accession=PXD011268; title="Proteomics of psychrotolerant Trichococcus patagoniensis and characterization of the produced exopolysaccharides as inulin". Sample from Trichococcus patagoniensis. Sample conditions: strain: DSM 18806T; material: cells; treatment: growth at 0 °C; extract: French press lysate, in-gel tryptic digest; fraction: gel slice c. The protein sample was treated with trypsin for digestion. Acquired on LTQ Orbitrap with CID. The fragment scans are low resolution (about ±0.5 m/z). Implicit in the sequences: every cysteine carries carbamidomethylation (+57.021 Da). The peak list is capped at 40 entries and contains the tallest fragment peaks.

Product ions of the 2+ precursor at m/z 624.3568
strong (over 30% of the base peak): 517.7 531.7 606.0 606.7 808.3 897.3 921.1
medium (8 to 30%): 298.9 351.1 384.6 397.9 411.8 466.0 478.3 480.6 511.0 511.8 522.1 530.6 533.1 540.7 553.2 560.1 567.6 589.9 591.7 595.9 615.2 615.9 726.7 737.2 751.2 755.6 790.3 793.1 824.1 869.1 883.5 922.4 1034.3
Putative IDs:
- GGVILAKEEFGK [0.99]
Mods: none
Precursor error: +5.5 ppm
Explained intensity: 48%
Cleavages seen: 6 of 11
Protein: Serine hydroxymethyltransferase (glyA, A0A2T5IN50)
Residues: 227-238
Precursor neutral mass: 1246.699 Da
Residues the ladder does not order: G2-V3, K7-E9, F10-K12
Labelled peaks: y3 (351.1), b6 (511.0), y9^2 (517.7), y11^2 (595.9), parent-H2O^2 (615.2), y6 (737.2), b8-NH3 (751.2), y7-H2O (790.3), y7 (808.3), b9 (897.3), y8 (921.1), y9 (1034.3)